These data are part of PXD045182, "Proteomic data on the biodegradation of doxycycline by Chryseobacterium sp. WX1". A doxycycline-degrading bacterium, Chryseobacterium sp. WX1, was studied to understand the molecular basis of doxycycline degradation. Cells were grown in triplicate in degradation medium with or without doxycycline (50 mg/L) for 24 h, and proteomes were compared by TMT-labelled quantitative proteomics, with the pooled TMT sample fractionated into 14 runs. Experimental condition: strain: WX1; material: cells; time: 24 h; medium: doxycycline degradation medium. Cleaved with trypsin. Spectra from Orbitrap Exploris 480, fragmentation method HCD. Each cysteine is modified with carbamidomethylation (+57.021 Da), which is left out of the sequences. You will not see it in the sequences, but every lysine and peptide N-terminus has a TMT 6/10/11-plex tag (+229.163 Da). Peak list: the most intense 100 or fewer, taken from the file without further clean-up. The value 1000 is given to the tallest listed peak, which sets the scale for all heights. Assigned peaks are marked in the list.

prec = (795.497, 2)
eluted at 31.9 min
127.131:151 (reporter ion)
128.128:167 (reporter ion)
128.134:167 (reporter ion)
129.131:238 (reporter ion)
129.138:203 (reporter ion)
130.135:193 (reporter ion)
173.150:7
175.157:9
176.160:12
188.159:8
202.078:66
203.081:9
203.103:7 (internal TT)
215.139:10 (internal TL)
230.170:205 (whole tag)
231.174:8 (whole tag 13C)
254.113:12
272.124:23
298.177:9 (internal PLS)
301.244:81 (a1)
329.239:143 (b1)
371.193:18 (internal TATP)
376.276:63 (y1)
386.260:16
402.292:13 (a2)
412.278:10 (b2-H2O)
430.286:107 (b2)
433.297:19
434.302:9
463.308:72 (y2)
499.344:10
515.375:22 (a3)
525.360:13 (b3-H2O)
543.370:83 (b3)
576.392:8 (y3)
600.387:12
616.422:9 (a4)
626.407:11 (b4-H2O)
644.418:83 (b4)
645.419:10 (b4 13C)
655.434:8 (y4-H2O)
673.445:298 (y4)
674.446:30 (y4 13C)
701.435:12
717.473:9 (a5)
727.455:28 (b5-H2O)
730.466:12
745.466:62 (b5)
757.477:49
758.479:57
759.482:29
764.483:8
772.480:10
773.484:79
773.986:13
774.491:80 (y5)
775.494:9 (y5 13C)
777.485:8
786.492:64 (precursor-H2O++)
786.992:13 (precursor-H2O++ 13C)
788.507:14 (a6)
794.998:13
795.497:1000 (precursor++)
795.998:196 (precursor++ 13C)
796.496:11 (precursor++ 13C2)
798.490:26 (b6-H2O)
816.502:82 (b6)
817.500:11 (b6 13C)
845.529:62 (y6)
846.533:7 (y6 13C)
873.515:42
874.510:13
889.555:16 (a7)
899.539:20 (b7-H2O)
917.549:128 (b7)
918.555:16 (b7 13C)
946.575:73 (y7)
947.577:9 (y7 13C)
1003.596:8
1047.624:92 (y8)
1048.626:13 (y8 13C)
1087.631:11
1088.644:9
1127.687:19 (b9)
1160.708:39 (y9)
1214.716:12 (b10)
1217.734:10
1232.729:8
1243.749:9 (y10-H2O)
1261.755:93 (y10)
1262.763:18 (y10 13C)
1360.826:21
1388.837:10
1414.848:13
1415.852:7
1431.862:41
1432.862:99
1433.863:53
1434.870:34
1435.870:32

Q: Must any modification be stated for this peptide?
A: Modifications to report: none.

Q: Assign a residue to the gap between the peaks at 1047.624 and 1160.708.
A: A gap of 113.084 fits leucine or isoleucine (L/I), residue mass 113.084.

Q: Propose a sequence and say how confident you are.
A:
- VTLTTATPLSK (almost certain, 99%)

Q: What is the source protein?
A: ATP synthase subunit delta (atpH, A0A1Z3W0T4, Chryseobacterium indologenes), residues 109 to 119.

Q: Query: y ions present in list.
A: y1, y2, y3, y4, y5, y6, y7, y8, y9 and y10.

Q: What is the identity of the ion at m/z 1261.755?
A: At m/z 1261.755: y10, corresponding to the last 10 residues (TLTTATPLSK), charge 1+.

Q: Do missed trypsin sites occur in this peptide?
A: No missed cleavages.